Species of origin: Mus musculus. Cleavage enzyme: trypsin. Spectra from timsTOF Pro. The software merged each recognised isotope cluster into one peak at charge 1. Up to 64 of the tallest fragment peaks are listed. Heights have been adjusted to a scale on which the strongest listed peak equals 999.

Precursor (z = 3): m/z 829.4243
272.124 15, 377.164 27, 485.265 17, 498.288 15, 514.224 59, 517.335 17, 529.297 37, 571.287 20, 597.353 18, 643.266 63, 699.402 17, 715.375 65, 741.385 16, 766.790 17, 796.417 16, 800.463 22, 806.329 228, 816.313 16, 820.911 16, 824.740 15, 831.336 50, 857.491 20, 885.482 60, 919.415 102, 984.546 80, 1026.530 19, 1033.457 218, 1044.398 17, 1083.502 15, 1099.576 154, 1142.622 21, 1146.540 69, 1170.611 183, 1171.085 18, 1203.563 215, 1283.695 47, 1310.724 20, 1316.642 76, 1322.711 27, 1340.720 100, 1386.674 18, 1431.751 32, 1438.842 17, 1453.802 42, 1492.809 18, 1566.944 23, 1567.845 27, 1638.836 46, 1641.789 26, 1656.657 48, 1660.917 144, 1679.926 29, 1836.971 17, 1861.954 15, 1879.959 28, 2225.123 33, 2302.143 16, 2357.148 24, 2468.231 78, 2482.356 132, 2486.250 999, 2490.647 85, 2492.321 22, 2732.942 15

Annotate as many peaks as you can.
y3 +DDK 377.164, y4 +H 514.224, y5 +E 643.266, y6 +Y 806.329, y7 +I 919.415, y8 +N 1033.457, y9 +L 1146.540, y10 +G 1203.563, y11 +L 1316.642, b5 529.297, b6 +W 715.375, b8 +LG 885.482, b9 +V 984.546, b10 +D 1099.576, b11 +A 1170.611, b12 +L 1283.695, b13 +G 1340.720, b14 +L 1453.802, b15 +N 1567.845, b20 2225.123, b13-H2O 1322.711, a8 857.491, a11 1142.622, precursor 2486.250, int(GVD) 272.124

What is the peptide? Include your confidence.
KGTELWLGVDALGLNIYEHDDK - almost certain, 99%